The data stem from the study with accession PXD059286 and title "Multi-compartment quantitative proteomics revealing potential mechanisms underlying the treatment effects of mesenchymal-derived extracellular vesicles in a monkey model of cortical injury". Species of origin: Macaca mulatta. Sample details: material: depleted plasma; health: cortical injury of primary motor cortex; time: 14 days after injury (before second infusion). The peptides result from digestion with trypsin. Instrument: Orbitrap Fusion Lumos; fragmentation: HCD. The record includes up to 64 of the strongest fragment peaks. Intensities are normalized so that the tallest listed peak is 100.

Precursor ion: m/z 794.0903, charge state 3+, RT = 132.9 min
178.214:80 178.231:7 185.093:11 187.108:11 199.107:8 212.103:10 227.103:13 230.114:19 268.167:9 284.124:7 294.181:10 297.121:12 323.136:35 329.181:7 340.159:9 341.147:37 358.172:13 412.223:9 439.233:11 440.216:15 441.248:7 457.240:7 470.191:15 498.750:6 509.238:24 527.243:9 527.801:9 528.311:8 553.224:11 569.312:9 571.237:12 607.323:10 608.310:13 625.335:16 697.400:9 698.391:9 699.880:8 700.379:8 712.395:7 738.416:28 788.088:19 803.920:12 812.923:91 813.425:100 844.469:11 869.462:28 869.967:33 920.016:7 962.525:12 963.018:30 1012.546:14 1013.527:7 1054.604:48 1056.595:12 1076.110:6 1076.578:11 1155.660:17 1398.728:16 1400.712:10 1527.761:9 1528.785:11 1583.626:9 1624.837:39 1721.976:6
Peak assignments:
m/z 294.18: y(2)+
m/z 441.25: y(3)+
m/z 569.31: y(4)+
m/z 697.40: y(5)+
m/z 844.47: y(6)+
m/z 1054.60: y(8)+
m/z 527.80: y(8)++
m/z 1155.66: y(9)+
m/z 1398.73: y(12)+
m/z 699.88: y(12)++
m/z 1527.76: y(13)+
m/z 1624.84: y(14)+
m/z 812.92: y(14)++
m/z 869.46: y(15)++
m/z 962.53: y(17)++
m/z 230.11: b(2)+
m/z 358.17: b(3)+
m/z 457.24: b(4)+
m/z 803.92: y(14)-H2O++
m/z 212.10: b(2)-H2O+
m/z 340.16: b(3)-H2O+
m/z 341.15: b(3)-NH3+
m/z 439.23: b(4)-H2O+
m/z 440.22: b(4)-NH3+
m/z 527.24: b(5)-NH3+
m/z 625.34: b(6)-H2O+
m/z 738.42: b(7)-H2O+
m/z 788.09: prec-H2O+++
m/z 187.11: internal VS
m/z 199.11: internal TP
m/z 227.10: internal PE
m/z 284.12: internal PEG
m/z 329.18: internal TQV
m/z 470.19: internal PEGGE
m/z 571.24: internal PEGGET
m/z 700.38: y(12)++ 13C
m/z 813.43: y(14)++ 13C
m/z 869.97: y(15)++ 13C
Putative peptide: QTQVSVLPEGGETPLFKQFFK
Confidence in the match: firm, 99%
PTMs: none
Chemical formula: C111H170N26O32
Mass error: +0.7 ppm
Intensity explained: 67%
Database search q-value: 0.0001
Precursor neutral mass: 2379.249 Da
Order not shown by the fragments: Q1-T2, S5-V6, G10-E12, P14-L15, F20-K21